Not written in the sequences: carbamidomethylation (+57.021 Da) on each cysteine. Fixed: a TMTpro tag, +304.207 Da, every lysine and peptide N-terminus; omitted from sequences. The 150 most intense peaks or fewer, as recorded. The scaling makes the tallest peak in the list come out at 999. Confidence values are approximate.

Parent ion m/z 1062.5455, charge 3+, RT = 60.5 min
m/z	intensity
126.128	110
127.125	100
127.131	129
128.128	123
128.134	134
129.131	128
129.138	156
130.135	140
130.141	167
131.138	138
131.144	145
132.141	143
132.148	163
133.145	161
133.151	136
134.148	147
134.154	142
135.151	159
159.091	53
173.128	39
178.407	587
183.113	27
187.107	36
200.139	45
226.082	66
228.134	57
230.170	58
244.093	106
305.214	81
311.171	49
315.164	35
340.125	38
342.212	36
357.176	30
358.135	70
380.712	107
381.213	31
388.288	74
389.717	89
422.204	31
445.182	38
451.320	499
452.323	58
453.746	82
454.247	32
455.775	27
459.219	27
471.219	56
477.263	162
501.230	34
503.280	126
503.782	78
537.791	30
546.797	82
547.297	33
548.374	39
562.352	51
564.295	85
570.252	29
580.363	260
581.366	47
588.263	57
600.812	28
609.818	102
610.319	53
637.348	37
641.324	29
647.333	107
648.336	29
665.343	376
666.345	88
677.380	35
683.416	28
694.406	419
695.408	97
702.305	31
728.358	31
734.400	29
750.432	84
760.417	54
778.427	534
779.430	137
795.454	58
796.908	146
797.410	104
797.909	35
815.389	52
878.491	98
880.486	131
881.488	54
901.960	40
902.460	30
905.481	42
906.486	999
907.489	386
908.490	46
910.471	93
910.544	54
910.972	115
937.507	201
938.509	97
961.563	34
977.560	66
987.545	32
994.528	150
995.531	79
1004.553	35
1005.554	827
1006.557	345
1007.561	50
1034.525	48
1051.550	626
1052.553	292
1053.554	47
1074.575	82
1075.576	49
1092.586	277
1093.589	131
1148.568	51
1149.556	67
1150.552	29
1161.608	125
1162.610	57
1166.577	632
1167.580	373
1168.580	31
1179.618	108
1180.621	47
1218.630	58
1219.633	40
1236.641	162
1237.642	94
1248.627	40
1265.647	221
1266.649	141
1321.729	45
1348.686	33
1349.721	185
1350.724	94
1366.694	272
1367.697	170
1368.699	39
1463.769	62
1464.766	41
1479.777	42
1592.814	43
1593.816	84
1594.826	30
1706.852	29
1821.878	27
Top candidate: GDSTLQVSSGLNENLTVN[+0.9840]GGGWNEK 99%
Molecular formula: C123[13C]14H219N33[15N]4O49
Calculated monoisotopic mass: 3184.6133 Da
Bond coverage: 23 of 24
From protein: Protein LYRIC (MTDH, Q86UE4)
Position in protein: 265-289
Organism: Homo sapiens
Precursor neutral mass: 3184.615 Da
Residues the ladder does not order: G1-D2
Fragment matches: tag reporter (126.128), tag reporter (127.125), tag reporter (127.131), tag reporter (128.128), tag reporter (128.134), tag reporter (129.131), tag reporter (129.138), tag reporter (130.135), tag reporter (130.141), tag reporter (131.138), tag reporter (131.144), tag reporter (132.141), tag reporter (132.148), tag reporter (133.145), tag reporter (133.151), tag reporter (134.148), tag reporter (134.154), tag reporter (135.151), immonium W (159.091), int(VS) (187.107), int(QV-CO) (200.139), int(NE-H2O) (226.082), int(QV) (228.134), int(NE) (244.093), intact tag (305.214), int(QVS) (315.164), int(NEN-H2O) (340.125), int(LNE) (357.176), int(NEN) (358.135), y(1) (451.320), y(1) iso1 (452.323), int(LNEN) (471.219), b(2) (477.263), y(2)-H2O (562.352), b(3) (564.295), y(2) (580.363), y(2) iso1 (581.366), a(4) (637.348), b(4)-H2O (647.333), b(4)-H2O iso1 (648.336), b(4) (665.343), b(4) iso1 (666.345), y(3)-NH3 (677.380), y(3) (694.406), y(3) iso1 (695.408), a(5) (750.432), b(5)-H2O (760.417), b(5) (778.427), b(5) iso1 (779.430), a(6) (878.491), y(4) (880.486), y(4) iso1 (881.488), b(6) (906.486), b(6) iso1 (907.489), b(6) iso2 (908.490), y(5) (937.507), y(5) iso1 (938.509), a(7) (977.560), b(7)-H2O (987.545), y(6) (994.528), y(6) iso1 (995.531), b(7) (1005.554), b(7) iso1 (1006.557), b(7) iso2 (1007.561), y(7)-NH3 (1034.525), y(7) (1051.550), y(7) iso1 (1052.553), y(7) iso2 (1053.554), b(8)-H2O (1074.575), b(8)-H2O iso1 (1075.576), b(8) (1092.586), b(8) iso1 (1093.589), y(8)-H2O (1148.568), y(8)-NH3 (1149.556), y(8)-NH3 iso1 (1150.552), b(9)-H2O (1161.608), b(9)-H2O iso1 (1162.610), y(8) (1166.577), y(8) iso1 (1167.580), y(8) iso2 (1168.580), b(9) (1179.618), b(9) iso1 (1180.621), b(10)-H2O (1218.630), b(10)-H2O iso1 (1219.633), b(10) (1236.641), b(10) iso1 (1237.642), y(9)-NH3 (1248.627), y(9) (1265.647), y(9) iso1 (1266.649), a(11) (1321.729), y(10)-H2O (1348.686), b(11) (1349.721), b(11) iso1 (1350.724), y(10) (1366.694), y(10) iso1 (1367.697), y(10) iso2 (1368.699), b(12) (1463.769), b(12) iso1 (1464.766), y(11) (1479.777), b(13) (1592.814), y(12) (1593.816), y(12) iso1 (1594.826), b(14) (1706.852)

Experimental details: The sample comes from Homo sapiens. Peptides were produced with trypsin as the protease. Instrument: Orbitrap Fusion Lumos, HCD.